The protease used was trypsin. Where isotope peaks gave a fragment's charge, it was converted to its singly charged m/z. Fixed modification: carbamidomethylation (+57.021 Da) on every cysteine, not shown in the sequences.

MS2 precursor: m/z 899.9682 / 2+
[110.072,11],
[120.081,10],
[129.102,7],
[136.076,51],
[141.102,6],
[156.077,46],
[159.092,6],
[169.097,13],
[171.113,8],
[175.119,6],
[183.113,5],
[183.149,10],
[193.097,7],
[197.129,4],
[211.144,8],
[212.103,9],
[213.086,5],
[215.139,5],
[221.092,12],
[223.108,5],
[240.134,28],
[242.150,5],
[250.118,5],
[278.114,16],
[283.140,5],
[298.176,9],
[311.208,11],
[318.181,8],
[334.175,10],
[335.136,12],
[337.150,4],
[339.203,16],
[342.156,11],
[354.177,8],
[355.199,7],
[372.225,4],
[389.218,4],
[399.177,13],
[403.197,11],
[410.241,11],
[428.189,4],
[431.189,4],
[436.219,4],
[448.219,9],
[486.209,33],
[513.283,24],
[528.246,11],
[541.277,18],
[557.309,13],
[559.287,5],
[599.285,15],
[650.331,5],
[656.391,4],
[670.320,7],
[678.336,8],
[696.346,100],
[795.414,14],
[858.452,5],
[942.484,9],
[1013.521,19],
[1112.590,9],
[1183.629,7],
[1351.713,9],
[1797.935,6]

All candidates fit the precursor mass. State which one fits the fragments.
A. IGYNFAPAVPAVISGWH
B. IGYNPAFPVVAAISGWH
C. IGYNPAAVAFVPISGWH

C, namely IGYNPAAVAFVPISGWH.

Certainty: 99%
Identified fragments:
| m/z | ion |
|---|---|
| 156.077 | y1 +H |
| 342.156 | y2 +W |
| 399.177 | y3 +G |
| 486.209 | y4 +S |
| 696.346 | y6 +PI |
| 795.414 | y7 +V |
| 942.484 | y8 +F |
| 1013.521 | y9 +A |
| 1112.590 | y10 +V |
| 1183.629 | y11 +A |
| 1351.713 | y13 +PA |
| 171.113 | b2 +IG |
| 334.175 | b3 +Y |
| 448.219 | b4 +N |
| 678.336 | y6-H2O |
| 431.189 | b4-NH3 |
| 528.246 | b5-NH3 |
| 670.320 | b7-NH3 |
| 141.102 | int PA-CO |
| 169.097 | int PA |
| 183.149 | int PI-CO |
| 193.097 | int GY-CO |
| 197.129 | int VP |
| 211.144 | int PI |
| 212.103 | int NP |
| 221.092 | int GY |
| 240.134 | int PAA |
| 242.150 | int AAV |
| 250.118 | int YN-CO |
| 278.114 | int YN |
| 283.140 | int NPA |
| 298.176 | int PIS |
| 318.181 | int VAF |
| 335.136 | int GYN |
| 339.203 | int PAAV |
| 354.177 | int NPAA |
| 355.199 | int PISG |
| 389.218 | int AVAF |
| 410.241 | int PAAVA |
| 541.277 | int PISGW |
| 557.309 | int PAAVAF |
| 110.072 | immonium H |
| 120.081 | immonium F |
| 136.076 | immonium Y |
| 159.092 | immonium W |